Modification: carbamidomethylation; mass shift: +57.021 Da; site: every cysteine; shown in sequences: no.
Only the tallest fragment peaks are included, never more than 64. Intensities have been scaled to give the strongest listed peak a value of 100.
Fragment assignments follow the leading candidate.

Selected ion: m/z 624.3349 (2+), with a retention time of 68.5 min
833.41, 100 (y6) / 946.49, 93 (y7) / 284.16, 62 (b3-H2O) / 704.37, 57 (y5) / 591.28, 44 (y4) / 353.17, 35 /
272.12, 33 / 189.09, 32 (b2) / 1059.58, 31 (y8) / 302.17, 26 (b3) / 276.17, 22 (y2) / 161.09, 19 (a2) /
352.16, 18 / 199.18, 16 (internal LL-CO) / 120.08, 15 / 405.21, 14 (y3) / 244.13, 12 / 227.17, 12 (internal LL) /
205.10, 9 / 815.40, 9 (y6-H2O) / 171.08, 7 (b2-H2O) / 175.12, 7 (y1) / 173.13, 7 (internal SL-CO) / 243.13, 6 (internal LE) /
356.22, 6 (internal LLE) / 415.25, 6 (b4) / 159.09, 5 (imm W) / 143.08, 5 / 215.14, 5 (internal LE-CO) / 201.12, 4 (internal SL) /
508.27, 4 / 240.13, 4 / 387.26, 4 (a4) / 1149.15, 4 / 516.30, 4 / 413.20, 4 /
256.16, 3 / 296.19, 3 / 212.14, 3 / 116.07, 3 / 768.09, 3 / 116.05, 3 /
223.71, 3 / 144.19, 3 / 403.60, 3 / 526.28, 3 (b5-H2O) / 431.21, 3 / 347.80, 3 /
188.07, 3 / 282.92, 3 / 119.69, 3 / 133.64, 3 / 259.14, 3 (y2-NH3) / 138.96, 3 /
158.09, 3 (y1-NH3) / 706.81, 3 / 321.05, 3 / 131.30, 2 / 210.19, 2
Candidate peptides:
1. TSLLELWETR (0.99)
PTMs: none | Chemical formula: C56H90N14O18 | Theoretical neutral mass: 1246.6558 Da | Precursor error: -0.4 ppm | Share of listed intensity explained: 74% | Cleavages seen: 8 of 9 | Precursor neutral mass: 1246.655 Da

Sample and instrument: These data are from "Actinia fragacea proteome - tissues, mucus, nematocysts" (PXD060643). The sample derives from Actinia fragacea. The protein sample was treated with trypsin for digestion. Spectra were acquired on Q Exactive HF.